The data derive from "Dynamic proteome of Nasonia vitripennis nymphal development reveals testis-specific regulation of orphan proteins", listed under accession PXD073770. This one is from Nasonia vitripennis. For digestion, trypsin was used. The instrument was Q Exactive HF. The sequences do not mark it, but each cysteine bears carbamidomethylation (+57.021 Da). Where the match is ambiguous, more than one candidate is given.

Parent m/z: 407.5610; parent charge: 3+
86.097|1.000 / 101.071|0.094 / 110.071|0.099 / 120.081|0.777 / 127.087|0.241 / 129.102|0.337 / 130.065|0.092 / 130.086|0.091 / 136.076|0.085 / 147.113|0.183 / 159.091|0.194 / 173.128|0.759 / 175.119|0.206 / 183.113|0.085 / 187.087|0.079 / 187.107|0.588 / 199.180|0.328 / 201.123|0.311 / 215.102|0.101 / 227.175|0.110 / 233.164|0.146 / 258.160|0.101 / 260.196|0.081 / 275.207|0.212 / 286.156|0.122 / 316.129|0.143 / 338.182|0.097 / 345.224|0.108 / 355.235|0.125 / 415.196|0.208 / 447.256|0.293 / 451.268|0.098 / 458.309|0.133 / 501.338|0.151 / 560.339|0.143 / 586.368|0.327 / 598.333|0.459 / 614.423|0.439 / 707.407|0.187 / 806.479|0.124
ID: VWEVFIGDKK, confident, 99%
Precursor error: +0.9 ppm
Share of listed intensity explained: 50%
Bond coverage: 7 of 9
Organism: Nasonia vitripennis
Observed mass: 1219.661 Da
Order taken from the database: V1-W2, G7-D8
What each peak is:
ion	m/z
y1	147.113
y2	275.207
y4	447.256
y5	560.339
y6	707.407
y7	806.479
b2	286.156
b3	415.196
y1-H2O	129.102
y1-NH3	130.086
y3-NH3 2+	187.107
a2	258.160
int WE	316.129
L/I immonium	86.097
F immonium	120.081
W immonium	159.091